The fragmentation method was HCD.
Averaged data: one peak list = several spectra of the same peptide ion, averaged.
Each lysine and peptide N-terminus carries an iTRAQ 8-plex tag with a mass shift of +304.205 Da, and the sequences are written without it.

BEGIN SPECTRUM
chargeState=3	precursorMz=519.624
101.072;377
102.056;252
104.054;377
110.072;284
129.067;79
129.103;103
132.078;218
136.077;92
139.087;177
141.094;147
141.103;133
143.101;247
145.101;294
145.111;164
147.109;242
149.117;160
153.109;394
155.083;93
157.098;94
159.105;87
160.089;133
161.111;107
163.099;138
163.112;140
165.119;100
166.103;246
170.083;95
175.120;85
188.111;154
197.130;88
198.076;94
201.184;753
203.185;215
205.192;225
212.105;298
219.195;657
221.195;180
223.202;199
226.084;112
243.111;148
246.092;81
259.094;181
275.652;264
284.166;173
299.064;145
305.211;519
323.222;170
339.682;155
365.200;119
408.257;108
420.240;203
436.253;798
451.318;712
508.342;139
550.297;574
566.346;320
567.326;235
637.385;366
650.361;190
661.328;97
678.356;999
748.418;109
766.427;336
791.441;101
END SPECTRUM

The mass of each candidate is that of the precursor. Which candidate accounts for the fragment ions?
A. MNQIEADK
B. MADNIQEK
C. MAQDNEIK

Candidate A, MNQIEADK.

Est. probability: 99%
What each peak is:
mz,ion
101.07,immonium Q
102.06,immonium E
104.05,immonium M
305.21,tag ion
408.26,a(1)
436.25,b(1)
451.32,y(1)
550.30,b(2)
566.35,y(2)
637.39,y(3)
650.36,a(3)
661.33,b(3)-NH3
678.36,b(3)
748.42,y(4)-H2O
766.43,y(4)
791.44,b(4)